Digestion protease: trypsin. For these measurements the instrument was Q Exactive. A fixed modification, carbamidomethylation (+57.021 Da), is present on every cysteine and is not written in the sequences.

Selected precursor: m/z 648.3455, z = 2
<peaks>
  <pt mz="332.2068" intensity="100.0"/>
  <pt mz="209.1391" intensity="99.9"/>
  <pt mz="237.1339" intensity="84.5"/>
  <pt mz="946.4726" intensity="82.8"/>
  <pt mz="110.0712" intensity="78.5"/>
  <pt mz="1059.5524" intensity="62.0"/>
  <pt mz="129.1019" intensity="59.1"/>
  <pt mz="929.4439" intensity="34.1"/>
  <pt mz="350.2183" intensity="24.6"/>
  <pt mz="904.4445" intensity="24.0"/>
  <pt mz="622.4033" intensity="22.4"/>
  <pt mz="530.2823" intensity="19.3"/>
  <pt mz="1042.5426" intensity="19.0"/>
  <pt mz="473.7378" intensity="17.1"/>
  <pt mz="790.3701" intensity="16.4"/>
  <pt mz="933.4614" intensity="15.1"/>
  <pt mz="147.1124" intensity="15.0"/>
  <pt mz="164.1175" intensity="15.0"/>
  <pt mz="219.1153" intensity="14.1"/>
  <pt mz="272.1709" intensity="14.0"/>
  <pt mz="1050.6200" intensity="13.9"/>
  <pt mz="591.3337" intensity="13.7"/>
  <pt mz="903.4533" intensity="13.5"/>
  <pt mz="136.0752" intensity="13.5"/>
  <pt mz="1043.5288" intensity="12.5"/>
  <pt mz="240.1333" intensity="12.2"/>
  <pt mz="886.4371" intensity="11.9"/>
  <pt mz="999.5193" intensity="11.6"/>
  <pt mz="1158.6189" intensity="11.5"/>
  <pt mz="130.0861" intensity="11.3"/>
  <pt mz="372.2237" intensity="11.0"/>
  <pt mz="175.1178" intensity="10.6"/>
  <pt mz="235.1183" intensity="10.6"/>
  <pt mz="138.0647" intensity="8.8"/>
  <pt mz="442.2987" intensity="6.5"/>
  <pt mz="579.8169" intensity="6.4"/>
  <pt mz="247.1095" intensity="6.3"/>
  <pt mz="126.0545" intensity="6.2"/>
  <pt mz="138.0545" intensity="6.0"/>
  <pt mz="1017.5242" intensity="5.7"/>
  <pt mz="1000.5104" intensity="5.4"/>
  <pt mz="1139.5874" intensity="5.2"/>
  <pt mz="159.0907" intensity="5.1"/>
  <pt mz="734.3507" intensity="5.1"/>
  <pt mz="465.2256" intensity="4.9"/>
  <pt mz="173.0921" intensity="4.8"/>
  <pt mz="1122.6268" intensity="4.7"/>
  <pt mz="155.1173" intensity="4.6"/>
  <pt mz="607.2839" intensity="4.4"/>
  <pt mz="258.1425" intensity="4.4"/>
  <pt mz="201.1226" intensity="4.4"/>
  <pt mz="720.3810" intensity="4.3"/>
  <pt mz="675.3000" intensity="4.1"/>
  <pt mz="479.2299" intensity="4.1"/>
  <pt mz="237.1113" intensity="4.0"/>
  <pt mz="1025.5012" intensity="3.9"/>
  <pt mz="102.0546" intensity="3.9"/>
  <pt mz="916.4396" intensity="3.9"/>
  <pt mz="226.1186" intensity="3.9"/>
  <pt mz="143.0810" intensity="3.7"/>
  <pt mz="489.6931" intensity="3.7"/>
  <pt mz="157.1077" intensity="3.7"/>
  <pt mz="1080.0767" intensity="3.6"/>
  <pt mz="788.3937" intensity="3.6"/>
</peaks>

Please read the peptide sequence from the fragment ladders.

A precursor at m/z 648.3455 with charge 2+ means a neutral mass of 1294.676 Da.

Stepping through the y ions from the C-terminus, beginning from water plus a proton (19.018):
y1 175.1178: +156.1000 = R
y2 272.1709: +97.0531 = P
y4 591.3337: +319.1628 = a gap that could be R + Y
y5 720.3810: +129.0473 = E
y7 946.4726: +226.0916 = a gap that could be E + P
y8 1059.5524: +113.0798 = L/I
y9 1158.6189: +99.0665 = V
Delta mass, final y ion to intact peptide (MH+): 137.06 = H

b ions: N-terminus first, starting mass one proton (1.007):
b2 237.1339: +236.1266 = a gap that could be H + V
b3 350.2183: +113.0844 = L/I

What the steps support is HVL<226.0916>E<319.1628>PR; they leave the rest open. Each L may be isoleucine.

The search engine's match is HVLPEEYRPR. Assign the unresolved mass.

PE weighs 226.095, for the gap of 226.0916.
YR weighs 319.164, for the gap of 319.1628.
The whole peptide comes to 1294.678 Da, against 1294.676 measured.

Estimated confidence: very high
Identified fragments: 102.05 Imm-E, 110.07 Imm-H, 136.08 Imm-Y, 157.11 y1-H2O, 175.12 y1, 209.14 a2, 237.13 b2, 272.17 y2, 332.21 b3-H2O, 350.22 b3, 465.23 y7-NH3++, 473.74 y7++, 530.28 y8++, 579.82 y9++, 591.33 y4, 720.38 y5, 929.44 y7-NH3, 946.47 y7, 1042.54 y8-NH3, 1059.55 y8, 1158.62 y9